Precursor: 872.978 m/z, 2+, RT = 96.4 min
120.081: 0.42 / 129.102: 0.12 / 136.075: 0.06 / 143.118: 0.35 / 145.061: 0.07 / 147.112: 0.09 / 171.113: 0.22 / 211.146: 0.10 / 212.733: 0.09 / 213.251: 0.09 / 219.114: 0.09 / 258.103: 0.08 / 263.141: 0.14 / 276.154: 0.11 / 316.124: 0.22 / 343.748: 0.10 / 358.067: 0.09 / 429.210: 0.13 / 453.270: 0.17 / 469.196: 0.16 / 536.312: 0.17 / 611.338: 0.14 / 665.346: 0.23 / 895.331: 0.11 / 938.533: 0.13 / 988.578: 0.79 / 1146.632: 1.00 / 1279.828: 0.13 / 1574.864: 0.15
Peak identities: {"imm F": 120.081, "y1-H2O": 129.102, "a2": 143.118, "int SG": 145.061, "y1": 147.112, "b2": 171.113, "y2": 276.154, "int SGGN": 316.124, "int PLIE": 453.270, "b6-NH3": 469.196, "y4": 536.312, "y5": 665.346, "y8": 988.578, "y10": 1146.632, "y15": 1574.864}
Peptide call: AVSGGNIGTPLIELFEK
Assignment confidence: very likely, 90%
Formula: C79H129N19O25
Theoretical neutral mass: 1743.9407 Da
Explained intensity: 75%
Bond coverage: 7 of 16
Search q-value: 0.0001
Protein: UDP-N-acetylmuramoylalanine--D-glutamate ligase (murD, O25236)
Residues: 122-138
Species: Helicobacter pylori
Neutral mass: 1743.941 Da
Order not shown by the fragments: A1-V2, S3-I7, G8-T9, P10-I12, L14-F15

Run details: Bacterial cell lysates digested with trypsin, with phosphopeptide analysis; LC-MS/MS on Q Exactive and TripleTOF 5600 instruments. Experimental condition: organism: Helicobacter pylori. Digestion of the proteins employed trypsin.